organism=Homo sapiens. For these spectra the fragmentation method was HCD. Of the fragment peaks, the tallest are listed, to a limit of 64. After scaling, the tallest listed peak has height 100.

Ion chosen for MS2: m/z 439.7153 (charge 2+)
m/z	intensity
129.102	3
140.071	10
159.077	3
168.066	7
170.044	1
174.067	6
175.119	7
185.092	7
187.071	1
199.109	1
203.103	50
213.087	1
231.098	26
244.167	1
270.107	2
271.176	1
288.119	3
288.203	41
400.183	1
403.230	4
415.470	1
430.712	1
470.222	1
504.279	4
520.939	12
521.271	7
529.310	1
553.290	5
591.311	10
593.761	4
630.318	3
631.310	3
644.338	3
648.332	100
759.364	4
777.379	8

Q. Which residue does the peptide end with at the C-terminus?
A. That is arginine (R).

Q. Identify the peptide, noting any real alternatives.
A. TEGSTDLR
Posterior probability: 0.99

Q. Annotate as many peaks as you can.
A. internal-EG-CO at 159.077; y1+ at 175.119; internal-EG at 187.071; a2+ at 203.103; b2-H2O+ at 213.087; b2+ at 231.098; b3-H2O+ at 270.107; y2-NH3+ at 271.176; b3+ at 288.119; y2+ at 288.203; y3+ at 403.230; parent-H2O++ at 430.712; y4+ at 504.279; y5+ at 591.311; y6-H2O+ at 630.318; y6-NH3+ at 631.310; y6+ at 648.332; y7-H2O+ at 759.364; y7+ at 777.379

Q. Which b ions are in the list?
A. b2 and b3.